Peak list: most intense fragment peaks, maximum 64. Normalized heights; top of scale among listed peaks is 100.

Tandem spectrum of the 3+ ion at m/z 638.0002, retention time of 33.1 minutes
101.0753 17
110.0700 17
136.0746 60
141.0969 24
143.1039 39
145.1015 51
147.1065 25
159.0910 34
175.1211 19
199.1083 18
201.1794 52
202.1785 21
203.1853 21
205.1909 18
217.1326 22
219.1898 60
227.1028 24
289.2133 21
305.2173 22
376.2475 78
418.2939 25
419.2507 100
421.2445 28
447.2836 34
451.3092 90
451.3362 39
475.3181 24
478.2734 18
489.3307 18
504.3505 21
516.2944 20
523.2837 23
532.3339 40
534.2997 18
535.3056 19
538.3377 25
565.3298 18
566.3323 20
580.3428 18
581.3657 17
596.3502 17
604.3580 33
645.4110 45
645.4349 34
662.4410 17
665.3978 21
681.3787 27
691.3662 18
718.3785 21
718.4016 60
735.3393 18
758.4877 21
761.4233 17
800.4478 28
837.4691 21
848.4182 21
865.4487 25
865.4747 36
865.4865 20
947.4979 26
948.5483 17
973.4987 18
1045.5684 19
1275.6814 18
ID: [iTRAQ8plex]-LGISYPELTEMQAR
ID confidence: medium, 65%
Neutral mass: 1910.979 Da
Labelled peaks: 136.07 immonium Y, 418.29 b1, 475.32 b2, 848.42 y7, 175.12 y1, 735.34 y6

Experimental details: This one is from Arachis hypogaea. The sample: run type: fraction series; material: shell; extract: high-pH reversed-phase peptide fraction; itraq channels: mixed treatment conditions. Proteolytic enzyme: trypsin. Instrument | TripleTOF 5600.